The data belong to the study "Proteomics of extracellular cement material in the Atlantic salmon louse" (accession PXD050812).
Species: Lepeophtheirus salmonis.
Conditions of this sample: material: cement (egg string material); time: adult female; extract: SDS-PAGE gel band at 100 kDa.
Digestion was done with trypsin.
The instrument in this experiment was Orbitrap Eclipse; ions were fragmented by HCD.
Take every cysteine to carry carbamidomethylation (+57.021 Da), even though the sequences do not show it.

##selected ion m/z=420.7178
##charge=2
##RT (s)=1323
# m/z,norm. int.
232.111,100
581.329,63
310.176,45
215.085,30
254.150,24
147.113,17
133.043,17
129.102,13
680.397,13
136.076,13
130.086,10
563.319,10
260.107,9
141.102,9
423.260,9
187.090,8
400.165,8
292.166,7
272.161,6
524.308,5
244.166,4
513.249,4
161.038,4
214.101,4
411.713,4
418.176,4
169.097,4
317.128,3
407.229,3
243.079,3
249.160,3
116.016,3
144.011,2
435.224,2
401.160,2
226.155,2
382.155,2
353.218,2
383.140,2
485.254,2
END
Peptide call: CVGTIYK
Posterior probability: 99%
Modifications: only the fixed ones | Molecular formula: C37H61N9O11S | Calculated monoisotopic mass: 839.4211 Da | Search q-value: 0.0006 | Residues whose order the peaks leave open: none
Fragment annotation: y_1-H2O = 129.102, y_1-NH3 = 130.086, a_1 = 133.043, immonium Y = 136.076, y_1 = 147.113, a_2 = 232.111, GTI-H2O internal = 254.150, b_2 = 260.107, GTI internal = 272.161, y_2-H2O = 292.166, y_2 = 310.176, b_3 = 317.128, b_4-H2O = 400.165, precursor-H2O 2+ = 411.713, b_4 = 418.176, y_3 = 423.260, GTIY internal = 435.224, b_5-H2O = 513.249, y_4 = 524.308, y_5-H2O = 563.319, y_5 = 581.329, y_6 = 680.397